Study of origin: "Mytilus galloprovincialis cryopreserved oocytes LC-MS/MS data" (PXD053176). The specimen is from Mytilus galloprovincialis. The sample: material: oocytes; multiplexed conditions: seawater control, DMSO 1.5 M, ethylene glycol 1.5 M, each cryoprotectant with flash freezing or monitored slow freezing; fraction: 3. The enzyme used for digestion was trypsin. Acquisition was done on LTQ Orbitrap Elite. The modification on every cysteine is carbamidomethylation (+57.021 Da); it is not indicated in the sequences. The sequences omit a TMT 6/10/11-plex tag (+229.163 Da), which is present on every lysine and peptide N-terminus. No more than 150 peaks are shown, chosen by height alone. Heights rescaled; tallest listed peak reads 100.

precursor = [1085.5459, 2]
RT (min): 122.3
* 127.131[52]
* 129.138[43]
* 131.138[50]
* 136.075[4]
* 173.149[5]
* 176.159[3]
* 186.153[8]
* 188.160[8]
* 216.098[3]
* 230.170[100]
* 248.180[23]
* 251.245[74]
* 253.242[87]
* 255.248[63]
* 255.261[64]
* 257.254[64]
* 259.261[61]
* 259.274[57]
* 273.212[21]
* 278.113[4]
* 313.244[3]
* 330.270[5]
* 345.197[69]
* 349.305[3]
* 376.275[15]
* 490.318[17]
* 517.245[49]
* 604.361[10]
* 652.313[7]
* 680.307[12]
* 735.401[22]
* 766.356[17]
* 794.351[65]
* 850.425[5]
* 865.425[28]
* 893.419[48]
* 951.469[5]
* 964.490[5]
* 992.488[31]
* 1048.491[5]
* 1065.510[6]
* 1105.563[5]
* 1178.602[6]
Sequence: N[+0.9840]GDYNVVINTDMNNK
Match confidence: very strong, 99%
Runners-up: none
Modified residues: deamidation on N1; Precursor error: -0.2 ppm; Bond coverage: 13 of 14; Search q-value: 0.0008; Protein: Vitellogenin domain-containing protein (MGAL_10B076141, A0A8B6HLJ4); Location: 1299-1313; Residues whose order the peaks leave open: G2-D3
Peak annotations:
230.170: intact tag
345.197: b(1)
794.351: b(5)
127.131: reporter ion
131.138: reporter ion
517.245: b(3)
893.419: b(6)
129.138: reporter ion
992.488: b(7)
865.425: a(6)
735.401: y(4)
766.356: a(5)
490.318: y(2)
376.275: y(1)
680.307: b(4)
604.361: y(3)
652.313: a(4)
1065.510: y(7)
1178.602: y(8)
951.469: y(6)
850.425: y(5)
964.490: a(7)
1105.563: b(8)
1048.491: y(7)-NH3
136.075: imm Y